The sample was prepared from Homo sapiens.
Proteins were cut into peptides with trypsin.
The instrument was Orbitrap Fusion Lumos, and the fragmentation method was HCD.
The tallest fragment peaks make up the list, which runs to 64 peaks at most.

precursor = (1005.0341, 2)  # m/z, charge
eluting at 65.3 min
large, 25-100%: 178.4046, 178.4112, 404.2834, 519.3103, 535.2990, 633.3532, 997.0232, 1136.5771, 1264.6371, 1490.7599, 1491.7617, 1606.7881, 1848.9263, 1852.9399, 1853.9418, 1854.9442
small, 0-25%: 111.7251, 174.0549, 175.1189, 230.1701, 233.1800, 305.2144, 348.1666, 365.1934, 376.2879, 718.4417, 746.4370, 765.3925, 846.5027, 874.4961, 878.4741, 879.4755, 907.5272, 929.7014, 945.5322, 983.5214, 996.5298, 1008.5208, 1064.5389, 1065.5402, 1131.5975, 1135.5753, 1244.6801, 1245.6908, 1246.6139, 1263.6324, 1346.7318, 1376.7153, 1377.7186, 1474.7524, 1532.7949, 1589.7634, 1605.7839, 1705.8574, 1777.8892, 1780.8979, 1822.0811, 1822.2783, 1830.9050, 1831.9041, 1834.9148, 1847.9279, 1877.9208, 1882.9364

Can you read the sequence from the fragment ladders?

Converting the precursor at m/z 1005.0341 (2+) to neutral mass gives 2008.054 Da.

y-ion series, C-terminus onward, starting at 19.018 (water plus a proton):
y1 175.1189: +156.1011 = R
y2 365.1934: +190.0745 = W(+3.99)
y4 535.2990: +170.1056 = a gap that could be A + V, or G + L/I
y6 765.3925: +230.0935 = a gap that could be E + T, or M + V
y7 878.4741: +113.0816 = L/I
y? 1064.5389: +186.0648 = a gap that could be W, or A + D, or E + G
y? 1135.5753: +71.0364 = A
y? 1263.6324: +128.0571 = Q
y? 1376.7153: +113.0829 = L/I
y? 1490.7599: +114.0446 = N
y? 1605.7839: +115.0240 = D
Taking the last y ion from MH+ leaves 403.28 = V with the terminal +304.21

b ladder, starting at 1.007 for a proton, read from the N-terminus:
b1 404.2834: +403.2761 = V with the terminal +304.21
b2 519.3103: +115.0269 = D
b3 633.3532: +114.0429 = N
b4 746.4370: +113.0838 = L/I
b5 874.4961: +128.0591 = Q
b6 945.5322: +71.0361 = A
b? 1131.5975: +186.0653 = a gap that could be W, or A + D, or E + G
b? 1244.6801: +113.0826 = L/I

From these steps alone: (tmtpro)-VDNLQA[186.0653 Da]L[230.0935 Da][170.1056 Da]W(kyn)R. L is written for L/I.

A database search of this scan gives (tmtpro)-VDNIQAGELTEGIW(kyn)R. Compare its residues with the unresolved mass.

GE accounts for the 186.0653 gap (calc. 186.064).
TE accounts for the 230.0935 gap (calc. 230.090).
GI accounts for the 170.1056 gap (calc. 170.106).
Calculated mass 2008.055 Da; observed 2008.054 Da.

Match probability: 90%
Fragment annotation:
ion	m/z
y1 +R	175.1189
y2 +W(kyn)	365.1934
y4 +GI	535.2990
y6 +TE	765.3925
y7 +L	878.4741
y9 +GE	1064.5389
y10 +A	1135.5753
y11 +Q	1263.6324
y12 +I	1376.7153
y13 +N	1490.7599
y14 +D	1605.7839
b1 +(tmtpro)-V	404.2834
b2 +D	519.3103
b3 +N	633.3532
b4 +I	746.4370
b5 +Q	874.4961
b6 +A	945.5322
b8 +GE	1131.5975
b9 +L	1244.6801
y2-17	348.1666
y11-17	1246.6139
a1	376.2879
a4	718.4417
a5	846.5027
p-17^2	996.5298
tag ion	305.2144
y7 13C	879.4755
p-17^2 13C	997.0232
b9 13C	1245.6908